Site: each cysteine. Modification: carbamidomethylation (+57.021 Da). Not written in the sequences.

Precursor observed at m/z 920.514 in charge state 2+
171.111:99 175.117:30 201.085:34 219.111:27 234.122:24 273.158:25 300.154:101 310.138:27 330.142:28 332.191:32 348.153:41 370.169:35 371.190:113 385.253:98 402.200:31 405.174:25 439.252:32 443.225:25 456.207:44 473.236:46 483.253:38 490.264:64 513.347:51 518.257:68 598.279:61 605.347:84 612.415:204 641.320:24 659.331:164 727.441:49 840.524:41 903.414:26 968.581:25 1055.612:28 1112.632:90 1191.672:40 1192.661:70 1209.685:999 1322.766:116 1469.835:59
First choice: GIEAFLPGSQIDVKPIR, almost certain, 99%
PTMs: none | Molecular formula: C84H138N22O24 | Monoisotopic mass: 1839.0254 Da | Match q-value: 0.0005 | Protein: 30S ribosomal protein S1 (rpsA, A5FG81) | Organism: Flavobacterium johnsoniae | Observed mass: 1839.013 Da
Fragment ions:
171.111	b2
175.117	y1
201.085	internal-EA
219.111	internal-AF
300.154	b3
330.142	internal-EAF-H2O
348.153	internal-EAF
370.169	internal-PGSQ
371.190	b4
385.253	y3
483.253	internal-PGSQI
490.264	a5
513.347	y4
518.257	b5
598.279	internal-PGSQID
605.347	y11 2+
612.415	y5
727.441	y6
840.524	y7
968.581	y8
1055.612	y9
1112.632	y10
1191.672	y11-H2O
1192.661	y11-NH3
1209.685	y11
1322.766	y12
1469.835	y13

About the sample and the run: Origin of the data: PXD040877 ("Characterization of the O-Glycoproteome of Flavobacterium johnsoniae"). Derived from Flavobacterium johnsoniae UW101. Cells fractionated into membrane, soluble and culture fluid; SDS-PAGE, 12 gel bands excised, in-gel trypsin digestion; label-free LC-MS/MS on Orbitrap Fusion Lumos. Sample details: strain: UW101; material: soluble fraction; extract: SDS-PAGE gel bands, trypsin digest. For digestion, trypsin was used. Measured on Orbitrap Fusion Lumos.